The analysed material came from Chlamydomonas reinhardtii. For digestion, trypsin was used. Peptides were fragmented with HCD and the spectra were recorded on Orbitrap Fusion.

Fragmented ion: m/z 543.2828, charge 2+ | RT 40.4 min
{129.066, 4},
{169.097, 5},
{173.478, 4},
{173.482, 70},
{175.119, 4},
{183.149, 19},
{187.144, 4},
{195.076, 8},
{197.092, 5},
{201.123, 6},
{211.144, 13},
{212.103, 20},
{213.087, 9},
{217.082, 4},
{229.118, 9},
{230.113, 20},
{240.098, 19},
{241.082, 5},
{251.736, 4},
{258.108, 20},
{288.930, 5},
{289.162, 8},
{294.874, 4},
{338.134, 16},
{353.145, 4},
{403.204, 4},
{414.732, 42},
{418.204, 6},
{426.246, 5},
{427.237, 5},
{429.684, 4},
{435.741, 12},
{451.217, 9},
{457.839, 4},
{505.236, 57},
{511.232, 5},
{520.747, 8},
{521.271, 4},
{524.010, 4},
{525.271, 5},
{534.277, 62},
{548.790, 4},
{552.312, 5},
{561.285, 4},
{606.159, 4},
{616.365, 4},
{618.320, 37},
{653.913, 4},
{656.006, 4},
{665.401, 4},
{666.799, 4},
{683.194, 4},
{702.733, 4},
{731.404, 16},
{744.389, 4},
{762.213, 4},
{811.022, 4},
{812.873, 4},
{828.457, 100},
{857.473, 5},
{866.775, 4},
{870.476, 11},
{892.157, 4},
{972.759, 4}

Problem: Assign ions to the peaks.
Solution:
175.119,y1 +R
289.162,y2 +N
418.204,y3 +E
505.236,y4 +S
618.320,y5 +I
731.404,y6 +L
828.457,y7 +P
414.732,y7++
258.108,b2 +QE
240.098,b2-H2O
241.082,b2-NH3
338.134,b3-NH3
451.217,b4-NH3
230.113,a2
534.277,p-H2O++
183.149,int PL-CO
201.123,int IS
211.144,int PL
217.082,int SE

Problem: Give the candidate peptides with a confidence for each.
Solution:
* QEPLISENR (0.99)